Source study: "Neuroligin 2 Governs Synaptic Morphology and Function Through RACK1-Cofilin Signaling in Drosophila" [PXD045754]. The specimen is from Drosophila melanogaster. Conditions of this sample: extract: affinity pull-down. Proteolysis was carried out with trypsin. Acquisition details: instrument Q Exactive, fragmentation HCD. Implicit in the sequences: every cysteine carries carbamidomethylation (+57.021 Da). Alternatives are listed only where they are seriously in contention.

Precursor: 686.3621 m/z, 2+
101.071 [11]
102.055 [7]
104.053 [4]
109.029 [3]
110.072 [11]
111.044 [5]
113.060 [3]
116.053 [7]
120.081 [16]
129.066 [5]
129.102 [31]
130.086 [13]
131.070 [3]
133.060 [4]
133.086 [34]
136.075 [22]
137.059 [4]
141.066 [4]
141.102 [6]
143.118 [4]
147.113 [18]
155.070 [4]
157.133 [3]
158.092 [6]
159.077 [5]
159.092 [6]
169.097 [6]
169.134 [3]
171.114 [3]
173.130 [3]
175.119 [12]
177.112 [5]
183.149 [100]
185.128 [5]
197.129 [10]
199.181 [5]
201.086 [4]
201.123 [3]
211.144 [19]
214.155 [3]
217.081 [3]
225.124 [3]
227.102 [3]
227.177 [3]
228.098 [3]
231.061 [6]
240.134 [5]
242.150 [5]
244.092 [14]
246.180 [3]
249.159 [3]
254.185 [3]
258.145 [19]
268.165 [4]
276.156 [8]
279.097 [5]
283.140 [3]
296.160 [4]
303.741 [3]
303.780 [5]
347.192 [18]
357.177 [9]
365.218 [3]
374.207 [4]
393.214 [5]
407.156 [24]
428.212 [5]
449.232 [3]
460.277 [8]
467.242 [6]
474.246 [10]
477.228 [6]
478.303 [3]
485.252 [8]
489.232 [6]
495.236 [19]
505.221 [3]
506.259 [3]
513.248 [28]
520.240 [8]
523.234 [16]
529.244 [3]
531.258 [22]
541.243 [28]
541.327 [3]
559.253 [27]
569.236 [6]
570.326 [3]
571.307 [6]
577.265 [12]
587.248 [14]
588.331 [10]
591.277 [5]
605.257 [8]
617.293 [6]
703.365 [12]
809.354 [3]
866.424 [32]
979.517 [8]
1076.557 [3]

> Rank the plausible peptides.
1) (pyro)-QLAPIYDQLAEK [99%]

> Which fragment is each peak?
mz,ion
101.071,imm. Q
102.055,imm. E
129.102,y1-H2O
130.086,y1-NH3
136.075,imm. Y
147.113,y1
197.129,a2
225.124,b2
258.145,y2-H2O
268.165,a3
276.156,y2
296.160,b3
347.192,y3
357.177,int. DQL
365.218,a4
374.207,int. PIY
393.214,b4
407.156,int. YDQ
428.212,int. DQLA
460.277,y4
489.232,int. PIYD
520.240,int. IYDQ
570.326,y5-H2O
571.307,y5-NH3
588.331,y5
617.293,int. PIYDQ
703.365,y6
866.424,y7
979.517,y8
1076.557,y9

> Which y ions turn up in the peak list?
y1, y2, y3, y4, y5, y6, y7, y8 and y9.

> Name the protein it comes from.
Protein disulfide-isomerase (Pdi, P54399), residues 402 to 413.

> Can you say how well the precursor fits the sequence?
Theoretical m/z = 686.3614, thus error = +1.1 ppm.